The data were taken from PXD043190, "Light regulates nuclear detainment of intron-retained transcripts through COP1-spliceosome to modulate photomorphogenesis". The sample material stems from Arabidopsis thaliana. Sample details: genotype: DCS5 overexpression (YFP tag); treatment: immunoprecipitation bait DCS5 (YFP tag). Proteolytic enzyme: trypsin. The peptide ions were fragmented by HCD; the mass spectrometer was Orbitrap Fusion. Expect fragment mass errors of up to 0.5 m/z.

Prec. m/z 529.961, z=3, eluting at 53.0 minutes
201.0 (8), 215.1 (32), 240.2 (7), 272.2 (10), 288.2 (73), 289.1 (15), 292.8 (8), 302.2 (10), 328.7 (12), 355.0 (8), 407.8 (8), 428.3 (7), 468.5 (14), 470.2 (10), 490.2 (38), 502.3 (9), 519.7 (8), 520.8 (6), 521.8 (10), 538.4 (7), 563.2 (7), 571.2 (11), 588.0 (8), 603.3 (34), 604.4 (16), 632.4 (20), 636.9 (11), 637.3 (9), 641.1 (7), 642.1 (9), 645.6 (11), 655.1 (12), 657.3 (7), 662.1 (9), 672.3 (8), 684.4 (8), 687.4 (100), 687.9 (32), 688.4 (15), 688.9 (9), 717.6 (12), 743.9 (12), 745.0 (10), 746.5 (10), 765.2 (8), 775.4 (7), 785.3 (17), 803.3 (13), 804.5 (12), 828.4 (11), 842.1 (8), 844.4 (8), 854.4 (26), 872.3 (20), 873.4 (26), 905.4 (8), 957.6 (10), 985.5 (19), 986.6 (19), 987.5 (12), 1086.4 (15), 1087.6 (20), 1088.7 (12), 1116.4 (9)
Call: TITRPSESLLSDLR (very strong)
Calculated mass: 1586.8628 Da | Order not shown by the fragments: P5-S6, S11-D12, L13-R14
Fragment annotation:
| m/z | ion |
|---|---|
| 288.2 | y2 |
| 490.2 | y4 |
| 603.3 | y5 |
| 302.2 | y5(2+) |
| 803.3 | y7 |
| 1116.4 | y10 |
| 636.9 | y11(2+) |
| 687.4 | y12(2+) |
| 743.9 | y13(2+) |
| 215.1 | b2 |
| 328.7 | b6(2+) |
| 785.3 | b7 |
| 872.3 | b8 |
| 985.5 | b9 |
| 854.4 | b8-18 |
| 604.4 | y5 M+1 |